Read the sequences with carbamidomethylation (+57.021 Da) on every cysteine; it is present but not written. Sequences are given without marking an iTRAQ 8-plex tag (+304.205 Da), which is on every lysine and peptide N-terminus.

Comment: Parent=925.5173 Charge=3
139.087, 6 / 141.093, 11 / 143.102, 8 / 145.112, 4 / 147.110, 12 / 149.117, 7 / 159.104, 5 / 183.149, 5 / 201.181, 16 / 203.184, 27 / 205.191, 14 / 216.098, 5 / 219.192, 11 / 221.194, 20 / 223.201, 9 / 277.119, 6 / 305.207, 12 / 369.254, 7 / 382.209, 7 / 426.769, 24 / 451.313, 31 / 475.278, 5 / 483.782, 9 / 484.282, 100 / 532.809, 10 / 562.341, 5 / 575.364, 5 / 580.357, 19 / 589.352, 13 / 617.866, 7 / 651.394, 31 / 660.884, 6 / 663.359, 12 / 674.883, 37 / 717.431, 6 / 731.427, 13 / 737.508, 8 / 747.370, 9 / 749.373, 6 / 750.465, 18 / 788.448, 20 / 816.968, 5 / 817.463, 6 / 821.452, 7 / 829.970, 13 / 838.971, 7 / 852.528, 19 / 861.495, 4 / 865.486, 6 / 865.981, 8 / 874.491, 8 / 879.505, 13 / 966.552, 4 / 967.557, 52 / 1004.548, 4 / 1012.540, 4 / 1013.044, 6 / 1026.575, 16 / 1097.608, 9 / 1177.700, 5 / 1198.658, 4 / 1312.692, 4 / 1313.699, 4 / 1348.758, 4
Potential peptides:
1. KDDPIGNLNTAFEVAEK at M+1 99%
Modifications: only the fixed ones; Chemical formula: C102[13C]21H201N30[15N]3O38; Explained intensity: 69%; Cleavages seen: 16 of 16
Peak assignments: y1 (451.313), y2 (580.357), y3 (651.394), y4 (750.465), y5 (879.505), y6 (1026.575), y7 (1097.608), y8 (1198.658), y9 (1312.692), b1 (737.508), b1++ (369.254), b2 (852.528), b2++ (426.769), b3 (967.557), b3++ (484.282), b4++ (532.809), b5 (1177.700), b5++ (589.352), b6++ (617.866), b7 (1348.758), b7++ (674.883), b8++ (731.427), b9++ (788.448), b10++ (838.971), b11++ (874.491), b13++ (1012.540), y2-H2O (562.341), y5-H2O (861.495), b3-H2O++ (475.278), b10-H2O++ (829.970), b11-H2O++ (865.486), b11-NH3++ (865.981), internal NT (216.098), internal FE (277.119), internal PIGN (382.209), b13++ isotope (1013.044), y9 isotope (1313.699)

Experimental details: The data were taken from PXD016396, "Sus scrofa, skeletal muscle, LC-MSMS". The sample originates from Sus scrofa domesticus. Sample details: run type: fraction series; strain: Duroc x Landrace x Large White crossbred; material: longissimus dorsi skeletal muscle; multiplexed diets: control (1.31% lysine), lysine deficiency (0.83% lysine), lysine rescue, pooled reference; fraction: 12. enzyme=trypsin. Instrument used: Orbitrap Fusion. Fragmentation used: HCD.